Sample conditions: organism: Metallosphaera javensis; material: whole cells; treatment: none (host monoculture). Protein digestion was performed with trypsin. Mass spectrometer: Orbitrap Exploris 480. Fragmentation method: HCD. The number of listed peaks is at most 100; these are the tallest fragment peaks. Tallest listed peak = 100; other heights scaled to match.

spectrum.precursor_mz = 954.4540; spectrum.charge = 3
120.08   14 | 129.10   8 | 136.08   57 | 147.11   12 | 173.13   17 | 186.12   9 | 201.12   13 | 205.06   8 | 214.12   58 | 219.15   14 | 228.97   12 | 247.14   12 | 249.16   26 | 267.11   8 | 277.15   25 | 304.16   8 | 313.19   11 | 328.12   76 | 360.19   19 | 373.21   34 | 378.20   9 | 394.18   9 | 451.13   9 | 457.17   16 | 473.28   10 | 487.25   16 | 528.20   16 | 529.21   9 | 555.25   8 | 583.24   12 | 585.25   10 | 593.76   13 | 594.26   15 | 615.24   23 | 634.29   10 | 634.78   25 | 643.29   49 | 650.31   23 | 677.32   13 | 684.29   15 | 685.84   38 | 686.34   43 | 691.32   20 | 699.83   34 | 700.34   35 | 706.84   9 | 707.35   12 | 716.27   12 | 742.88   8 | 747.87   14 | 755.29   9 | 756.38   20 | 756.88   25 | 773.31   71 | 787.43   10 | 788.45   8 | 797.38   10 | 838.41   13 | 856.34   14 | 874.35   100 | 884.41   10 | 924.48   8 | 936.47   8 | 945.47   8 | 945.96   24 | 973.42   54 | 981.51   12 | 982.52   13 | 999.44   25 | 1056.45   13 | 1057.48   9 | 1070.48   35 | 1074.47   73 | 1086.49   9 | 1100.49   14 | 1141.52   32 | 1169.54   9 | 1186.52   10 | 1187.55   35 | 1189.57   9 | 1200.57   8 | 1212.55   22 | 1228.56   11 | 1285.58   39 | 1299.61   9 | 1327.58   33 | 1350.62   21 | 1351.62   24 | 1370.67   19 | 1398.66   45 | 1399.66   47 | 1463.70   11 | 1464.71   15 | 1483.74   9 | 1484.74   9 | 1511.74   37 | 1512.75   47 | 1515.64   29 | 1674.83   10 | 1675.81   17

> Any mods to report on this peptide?
No, none.

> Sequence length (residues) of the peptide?
Residue count: 27.

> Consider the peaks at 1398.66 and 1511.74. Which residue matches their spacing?
They sit 113.08 apart, and that matches leucine or isoleucine (L/I) (residue mass 113.08).

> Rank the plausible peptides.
{"VNVNTGDREDQGILYLTVTGTSAEHGD": "near certain"}

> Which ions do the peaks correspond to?
y3 (328.12) | y4 (457.17) | y5 (528.20) | y6 (615.24) | y8 (773.31) | y9 (874.35) | y10 (973.42) | y11 (1074.47) | y12 (1187.55) | y13 (1350.62) | y14 (1463.70) | b2 (214.12) | b3 (313.19) | b10 (1100.49) | b11 (1228.56) | b12 (1285.58) | b12++ (643.29) | b13 (1398.66) | b13++ (699.83) | b14 (1511.74) | b14++ (756.38) | y9-H2O (856.34) | y11-H2O (1056.45) | y12-H2O (1169.54) | b8-H2O (838.41) | b12-H2O++ (634.29) | b12-NH3++ (634.78) | b13-NH3++ (691.32) | b14-NH3++ (747.87) | a2 (186.12) | a13 (1370.67) | a14 (1483.74) | int. TV-CO (173.13) | int. TV (201.12) | int. LY-CO (249.16) | int. EH (267.11) | int. LY (277.15) | int. YLT-H2O (360.19) | int. YLT (378.20) | Imm-Y (136.08) | b13++ isotope (700.34) | y13 isotope (1351.62) | b13 isotope (1399.66) | y14 isotope (1464.71) | a14 isotope (1484.74) | b14 isotope (1512.75)